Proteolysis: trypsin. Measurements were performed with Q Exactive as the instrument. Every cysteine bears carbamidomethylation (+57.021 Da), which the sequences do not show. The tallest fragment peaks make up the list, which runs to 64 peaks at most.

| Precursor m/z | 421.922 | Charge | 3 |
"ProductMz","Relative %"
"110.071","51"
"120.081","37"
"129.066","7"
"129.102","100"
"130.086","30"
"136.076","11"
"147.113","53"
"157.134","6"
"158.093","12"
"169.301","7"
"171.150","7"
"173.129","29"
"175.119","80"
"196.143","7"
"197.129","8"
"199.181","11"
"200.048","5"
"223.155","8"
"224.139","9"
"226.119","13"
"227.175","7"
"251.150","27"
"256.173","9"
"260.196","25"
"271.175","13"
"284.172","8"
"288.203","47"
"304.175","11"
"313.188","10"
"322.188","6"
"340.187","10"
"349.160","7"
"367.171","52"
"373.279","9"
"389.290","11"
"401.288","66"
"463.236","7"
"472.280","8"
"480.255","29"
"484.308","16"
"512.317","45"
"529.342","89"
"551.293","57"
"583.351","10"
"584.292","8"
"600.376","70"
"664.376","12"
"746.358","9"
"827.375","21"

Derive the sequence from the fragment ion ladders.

With m/z 421.922 and charge 3+, the precursor has a neutral mass of 1262.744 Da.

y ladder as read from the C-terminus, with water plus a proton (19.018) as the base:
y1 175.119: +156.101 = R
y2 288.203: +113.084 = L/I
y3 401.288: +113.085 = L/I
y4 529.342: +128.054 = Q
y5 600.376: +71.034 = A
From the last y ion to the whole peptide (MH+): 663.38 = an unassigned stretch

The b ions, taken from the N-terminus, build up from a proton (1.007):
b(n) 367.171: +366.164 = an unassigned stretch
b(n) 480.255: +113.084 = L/I
b(n) 551.293: +71.038 = A
b(n) 664.376: +113.083 = L/I

Reading, N- to C-terminus: [366.164]LALAQLLR (unresolved stretches are given as masses). Leu and Ile weigh the same, so both are written L.

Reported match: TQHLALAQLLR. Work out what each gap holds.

The gap of 366.164 is TQH, calculated 366.165.
Calculated mass 1262.746 Da; observed 1262.744 Da.

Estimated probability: 0.99
Annotated peaks: 110.071 -> immonium H, 158.093 -> y1-NH3, 175.119 -> y1, 199.181 -> int. LL-CO, 223.155 -> int. HL-CO, 227.175 -> int. LL, 251.150 -> int. HL, 271.175 -> y2-NH3, 288.203 -> y2, 313.188 -> int. LAQ, 322.188 -> int. HLA, 349.160 -> b3-H2O, 367.171 -> b3, 401.288 -> y3, 480.255 -> b4, 512.317 -> y4-NH3, 529.342 -> y4, 551.293 -> b5, 583.351 -> y5-NH3, 600.376 -> y5, 664.376 -> b6